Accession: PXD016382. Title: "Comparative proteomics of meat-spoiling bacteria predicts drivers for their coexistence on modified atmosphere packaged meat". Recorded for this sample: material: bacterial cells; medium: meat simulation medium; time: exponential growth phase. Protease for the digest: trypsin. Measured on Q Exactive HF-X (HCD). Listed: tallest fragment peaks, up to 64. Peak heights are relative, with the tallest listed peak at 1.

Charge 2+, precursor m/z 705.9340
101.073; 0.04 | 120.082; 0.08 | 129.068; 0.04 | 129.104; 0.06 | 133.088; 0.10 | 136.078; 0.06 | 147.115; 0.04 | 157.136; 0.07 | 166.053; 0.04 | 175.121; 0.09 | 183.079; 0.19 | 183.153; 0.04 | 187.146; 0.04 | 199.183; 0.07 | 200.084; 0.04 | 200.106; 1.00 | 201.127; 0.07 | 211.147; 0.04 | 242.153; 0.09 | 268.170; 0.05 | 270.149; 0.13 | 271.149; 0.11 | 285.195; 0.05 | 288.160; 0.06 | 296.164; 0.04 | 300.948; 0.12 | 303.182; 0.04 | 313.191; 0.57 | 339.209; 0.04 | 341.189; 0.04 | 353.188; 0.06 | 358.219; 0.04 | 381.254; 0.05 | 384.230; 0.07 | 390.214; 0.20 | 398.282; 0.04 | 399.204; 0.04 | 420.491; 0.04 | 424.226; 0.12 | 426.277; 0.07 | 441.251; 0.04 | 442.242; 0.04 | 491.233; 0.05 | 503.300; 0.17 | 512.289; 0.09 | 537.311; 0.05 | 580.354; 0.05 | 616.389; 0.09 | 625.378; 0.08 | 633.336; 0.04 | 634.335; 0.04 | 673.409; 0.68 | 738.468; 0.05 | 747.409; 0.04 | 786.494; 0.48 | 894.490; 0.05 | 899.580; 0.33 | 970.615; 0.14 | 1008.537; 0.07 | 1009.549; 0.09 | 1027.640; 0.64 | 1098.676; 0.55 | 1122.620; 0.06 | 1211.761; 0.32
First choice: AQLAGALLGILSQR
Confidence in the match: confident
Lower-ranked matches: none
Chemical formula: C62H111N19O18
Calculated mass: 1409.8354 Da
Error: +12.7 ppm
Share of listed intensity explained: 74%
Cleavages seen: 12 of 13
From protein: Type IV pili twitching motility protein PilT (CKN69_06320, A0A7Z8CZG0)
Location: 326-339
Taxon: Carnobacterium divergens
Observed mass: 1409.853 Da
Ion assignments: [(101.073, "Imm-Q"), (129.068, "int(AG)"), (175.121, "y1"), (183.079, "b2-NH3"), (200.106, "b2"), (201.127, "int(LS)"), (242.153, "int(QL)"), (285.195, "a3"), (296.164, "b3-NH3"), (303.182, "y2"), (313.191, "b3"), (384.230, "b4"), (390.214, "y3"), (424.226, "b5-NH3"), (441.251, "b5"), (503.300, "y4"), (512.289, "b6"), (616.389, "y5"), (625.378, "b7"), (673.409, "y6"), (738.468, "b8"), (786.494, "y7"), (899.580, "y8"), (970.615, "y9"), (1027.640, "y10"), (1098.676, "y11"), (1211.761, "y12")]